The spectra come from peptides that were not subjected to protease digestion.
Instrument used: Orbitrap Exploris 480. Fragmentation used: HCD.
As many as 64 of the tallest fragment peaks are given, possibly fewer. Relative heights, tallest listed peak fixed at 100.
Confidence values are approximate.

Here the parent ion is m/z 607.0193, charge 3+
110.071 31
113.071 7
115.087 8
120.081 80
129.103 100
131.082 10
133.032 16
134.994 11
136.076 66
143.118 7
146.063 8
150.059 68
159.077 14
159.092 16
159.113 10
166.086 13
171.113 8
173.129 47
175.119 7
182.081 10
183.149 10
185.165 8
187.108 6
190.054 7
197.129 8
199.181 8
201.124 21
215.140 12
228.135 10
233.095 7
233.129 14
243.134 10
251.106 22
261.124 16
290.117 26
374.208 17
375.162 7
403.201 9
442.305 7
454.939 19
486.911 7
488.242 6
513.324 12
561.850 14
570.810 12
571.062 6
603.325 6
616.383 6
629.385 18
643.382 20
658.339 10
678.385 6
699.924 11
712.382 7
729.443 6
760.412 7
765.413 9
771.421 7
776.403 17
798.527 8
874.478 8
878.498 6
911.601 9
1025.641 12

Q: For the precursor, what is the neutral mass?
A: In daltons, 1818.036, from (m/z − 1.00728) × 3.

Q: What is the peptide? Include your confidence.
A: TVKKVIEINPYLLGTM
Probability correct: 0.99

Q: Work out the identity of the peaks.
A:
150.06: y1
251.11: y2
201.12: b2
911.60: b8
1025.64: b9
513.32: b9++
561.85: b10++
643.38: b11++
699.92: b12++
233.10: y2-H2O
290.12: y3-H2O
403.20: y4-H2O
776.40: y7-H2O
173.13: a2
374.21: internal-PYL
136.08: immonium Y

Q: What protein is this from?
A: Proteasome subunit beta type-5 (PSMB5, P28074, Homo sapiens), residues 89 to 104.

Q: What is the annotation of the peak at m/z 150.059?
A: The signal at m/z 150.059 corresponds to y1, namely the last residue (M), charge 1+.